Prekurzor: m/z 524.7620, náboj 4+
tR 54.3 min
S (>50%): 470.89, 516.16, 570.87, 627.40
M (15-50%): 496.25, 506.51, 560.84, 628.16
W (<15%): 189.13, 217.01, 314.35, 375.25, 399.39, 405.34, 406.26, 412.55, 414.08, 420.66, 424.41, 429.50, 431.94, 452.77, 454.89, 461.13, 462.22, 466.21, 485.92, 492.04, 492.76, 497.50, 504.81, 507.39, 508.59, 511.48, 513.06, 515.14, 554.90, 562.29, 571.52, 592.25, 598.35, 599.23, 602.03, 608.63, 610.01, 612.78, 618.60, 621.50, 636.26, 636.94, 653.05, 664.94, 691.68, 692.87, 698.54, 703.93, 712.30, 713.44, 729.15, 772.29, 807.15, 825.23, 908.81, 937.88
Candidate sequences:
#1 DTSLHSALMEAIHSAGGKDR - firm, 99%
Modifications: none
Precursor error: +3.5 ppm
Backbone bonds with an ion: 10 of 19
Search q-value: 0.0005
Organism: Homo sapiens
Measured neutral mass: 2095.019 Da
Residues the ladder does not order: D1-T2, S6-A7, I12-H13, S14-R20
Fragment assignments:
189.13,a2
217.01,b2
470.89,y9²⁺
506.51,y10²⁺
515.14,y15³⁺ or y5-NH3
560.84,y16³⁺
570.87,y11²⁺
598.35,y17³⁺
627.40,y18³⁺ or y12-H2O²⁺
636.26,y12²⁺
692.87,y13²⁺
703.93,b13²⁺
712.30,b7
713.44,b7 13C
772.29,y15²⁺
825.23,b8

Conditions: This sample is of Homo sapiens origin. Conditions of this sample: material: cultured cells; health: colorectal cancer; mixed cell lines: SW480 (non-metastatic) and SW620 (metastatic). Digestion enzyme: trypsin. Mass spectrometer used: LTQ Orbitrap Velos. Fragment m/z values are accurate only to about 0.5.